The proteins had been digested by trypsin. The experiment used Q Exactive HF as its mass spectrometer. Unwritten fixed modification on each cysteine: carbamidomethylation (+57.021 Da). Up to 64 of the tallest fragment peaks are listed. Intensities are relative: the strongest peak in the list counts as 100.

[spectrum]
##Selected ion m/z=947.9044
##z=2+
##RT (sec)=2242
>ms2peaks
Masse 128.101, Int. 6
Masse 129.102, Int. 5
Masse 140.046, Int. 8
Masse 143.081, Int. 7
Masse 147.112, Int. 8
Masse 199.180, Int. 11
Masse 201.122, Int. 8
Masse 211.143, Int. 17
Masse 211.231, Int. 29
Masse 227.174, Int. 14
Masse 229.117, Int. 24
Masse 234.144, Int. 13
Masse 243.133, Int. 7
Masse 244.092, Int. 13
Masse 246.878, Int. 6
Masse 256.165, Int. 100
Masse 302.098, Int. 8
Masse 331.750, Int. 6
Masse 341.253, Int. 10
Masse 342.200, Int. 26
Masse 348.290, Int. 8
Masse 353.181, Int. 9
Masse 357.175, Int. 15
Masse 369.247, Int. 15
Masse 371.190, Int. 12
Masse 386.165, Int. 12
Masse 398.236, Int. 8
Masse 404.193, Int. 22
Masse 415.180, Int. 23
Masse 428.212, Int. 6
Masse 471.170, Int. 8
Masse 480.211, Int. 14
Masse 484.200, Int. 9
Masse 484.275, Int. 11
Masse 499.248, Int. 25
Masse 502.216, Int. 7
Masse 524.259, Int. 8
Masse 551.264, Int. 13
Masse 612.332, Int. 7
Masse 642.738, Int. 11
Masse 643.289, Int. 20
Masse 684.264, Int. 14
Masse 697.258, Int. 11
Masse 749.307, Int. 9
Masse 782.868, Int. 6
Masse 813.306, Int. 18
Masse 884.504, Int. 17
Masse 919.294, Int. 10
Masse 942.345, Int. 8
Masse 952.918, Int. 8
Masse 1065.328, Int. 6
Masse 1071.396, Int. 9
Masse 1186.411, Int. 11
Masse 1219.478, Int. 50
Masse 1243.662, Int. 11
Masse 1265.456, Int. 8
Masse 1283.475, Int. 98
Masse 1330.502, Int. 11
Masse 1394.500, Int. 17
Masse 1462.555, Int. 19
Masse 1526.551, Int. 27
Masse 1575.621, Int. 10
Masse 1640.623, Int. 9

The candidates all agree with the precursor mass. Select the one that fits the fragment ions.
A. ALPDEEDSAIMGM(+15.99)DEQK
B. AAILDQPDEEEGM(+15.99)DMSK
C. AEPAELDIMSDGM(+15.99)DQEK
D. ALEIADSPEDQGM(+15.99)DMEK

Which one? B, AAILDQPDEEEGM(+15.99)DMSK. Matched ions (b and y): 1 for A, 15 for B, 1 for C and 1 for D.

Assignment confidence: fairly confident, 95%
Could also be: AAILDQPDEEEGMDM(+15.99)SK [doubtful, 5%]
Labelled peaks, assuming the first: y1-H2O (129.102); b2 (143.081); y1 (147.112); internal-IL-CO (199.180); internal-LD-CO (201.122); internal-IL (227.174); internal-LD (229.117); y2 (234.144); internal-DQ (244.092); b3 (256.165); a4 (341.253); internal-ILD (342.200); internal-LDQ (357.175); b4 (369.247); internal-PDEE (471.170); y4 (480.211); b5 (484.275); b6 (612.332); y6 (684.264); y12-H2O++ (697.258); y7-CH4SO (749.307); y7 (813.306); y8 (942.345); y9 (1071.396); y10 (1186.411); y11-CH4SO (1219.478); y11-H2O (1265.456); y11 (1283.475); y12-NH3 (1394.500); y13-CH4SO (1462.555); y13 (1526.551)